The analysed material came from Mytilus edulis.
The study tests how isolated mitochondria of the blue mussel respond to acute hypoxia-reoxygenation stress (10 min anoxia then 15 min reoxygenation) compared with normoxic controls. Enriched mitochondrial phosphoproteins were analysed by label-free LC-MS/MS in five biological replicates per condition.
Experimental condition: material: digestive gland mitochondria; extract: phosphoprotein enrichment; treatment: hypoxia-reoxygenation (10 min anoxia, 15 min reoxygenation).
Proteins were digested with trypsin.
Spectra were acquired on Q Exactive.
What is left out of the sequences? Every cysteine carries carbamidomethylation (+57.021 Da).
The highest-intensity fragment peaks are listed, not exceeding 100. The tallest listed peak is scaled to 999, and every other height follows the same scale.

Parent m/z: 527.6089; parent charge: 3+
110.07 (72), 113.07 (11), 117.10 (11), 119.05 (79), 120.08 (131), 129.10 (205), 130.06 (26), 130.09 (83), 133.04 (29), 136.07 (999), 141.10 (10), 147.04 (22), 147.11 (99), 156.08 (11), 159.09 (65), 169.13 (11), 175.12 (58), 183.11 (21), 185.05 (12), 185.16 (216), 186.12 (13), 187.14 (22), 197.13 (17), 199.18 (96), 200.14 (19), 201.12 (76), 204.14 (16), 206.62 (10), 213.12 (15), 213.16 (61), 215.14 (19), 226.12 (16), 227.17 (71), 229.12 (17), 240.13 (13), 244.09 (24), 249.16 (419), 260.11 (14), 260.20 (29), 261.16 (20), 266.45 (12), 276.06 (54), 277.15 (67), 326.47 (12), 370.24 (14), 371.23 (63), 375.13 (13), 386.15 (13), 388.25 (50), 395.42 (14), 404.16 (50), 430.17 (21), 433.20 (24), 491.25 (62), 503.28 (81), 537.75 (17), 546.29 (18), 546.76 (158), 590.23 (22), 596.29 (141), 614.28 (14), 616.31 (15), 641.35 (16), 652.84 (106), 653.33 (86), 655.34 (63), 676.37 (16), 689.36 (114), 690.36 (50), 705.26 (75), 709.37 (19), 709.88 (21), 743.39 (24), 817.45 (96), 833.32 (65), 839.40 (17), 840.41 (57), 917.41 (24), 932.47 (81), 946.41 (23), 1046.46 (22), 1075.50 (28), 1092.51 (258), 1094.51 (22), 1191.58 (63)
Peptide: YLLVCDKWDQLK (0.99)
Mods: only the fixed ones
Elemental formula: C73H113N17O20S
Mass error: -1.3 ppm
Intensity explained: 72%
Bond coverage: 11 of 11
Peak annotations:
* 129.10 = y1-H2O
* 130.09 = y1-NH3
* 133.04 = C(cam) immonium
* 136.07 = Y immonium
* 147.11 = y1
* 159.09 = W immonium
* 185.16 = internal LV-CO
* 199.18 = internal LL-CO
* 213.16 = internal LV
* 227.17 = internal LL
* 244.09 = internal DQ
* 249.16 = a2
* 260.11 = internal VC
* 260.20 = y2
* 276.06 = internal CD
* 277.15 = b2
* 371.23 = y3-NH3
* 375.13 = internal VCD
* 388.25 = y3
* 404.16 = internal CDK
* 430.17 = internal WDQ
* 503.28 = y4
* 537.75 = y8-H2O^2+
* 546.76 = y8^2+
* 590.23 = internal CDKW
* 596.29 = y9^2+
* 652.84 = y10^2+
* 689.36 = y5
* 709.37 = y11^2+
* 817.45 = y6
* 932.47 = y7
* 1075.50 = y8-NH3
* 1092.51 = y8
* 1191.58 = y9